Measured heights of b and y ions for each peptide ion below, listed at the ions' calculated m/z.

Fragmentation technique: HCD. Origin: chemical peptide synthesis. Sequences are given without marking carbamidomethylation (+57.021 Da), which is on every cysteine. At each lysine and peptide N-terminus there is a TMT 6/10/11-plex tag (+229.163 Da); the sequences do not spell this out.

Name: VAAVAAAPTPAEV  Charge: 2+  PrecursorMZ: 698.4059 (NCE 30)
247.129 60 y2
318.166 20 y3
329.239 40 b1
400.276 40 b2
415.219 639 y4
471.313 90 b3
516.266 30 y5
570.381 200 b4
613.319 150 y6
641.418 280 b5
684.356 40 y7
712.456 529 b6
783.493 999 b7
981.593 310 b9
1149.683 20 b11

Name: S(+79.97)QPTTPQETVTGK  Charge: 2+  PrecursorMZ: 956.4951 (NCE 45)
376.276 579 y1
397.169 460 b1
433.297 909 y2
534.345 999 y3
622.280 20 b3
633.413 290 y4
734.461 270 y5
863.504 150 y6
991.562 50 y7
1088.615 320 y8
1189.663 20 y9
1387.763 20 y11

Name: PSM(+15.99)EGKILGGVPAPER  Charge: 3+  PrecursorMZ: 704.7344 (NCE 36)
175.119 999 y1
401.214 186 y3
414.255 116 b2
472.251 23 y4
552.810 139 b6^2+
569.304 558 y5
609.352 186 b7^2+
665.894 139 b8^2+
668.373 70 y6
690.333 23 b4
694.405 46 b9^2+
711.935 418 y12^2+
722.915 256 b10^2+
725.394 139 y7
772.450 372 b11^2+
776.456 163 y13^2+
782.416 511 y8
849.974 23 y14^2+
856.495 186 b13^2+
893.490 23 y15^2+
895.500 395 y9
969.542 116 b15^2+
1008.584 186 y10

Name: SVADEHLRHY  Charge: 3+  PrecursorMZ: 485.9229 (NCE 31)
182.081 110 y1
317.202 40 b1
319.140 90 y2
363.196 200 y5^2+
416.271 70 b2
427.717 220 y6^2+
434.722 120 b6^2+
475.241 170 y3
485.230 40 y7^2+
487.308 120 b3
491.264 30 b7^2+
520.749 10 y8^2+
569.314 350 b8^2+
588.325 420 y4
602.335 999 b4
637.844 170 b9^2+
725.384 150 y5
731.377 450 b5
854.427 30 y6
868.436 30 b6
969.454 40 y7
981.520 20 b7
1040.491 20 y8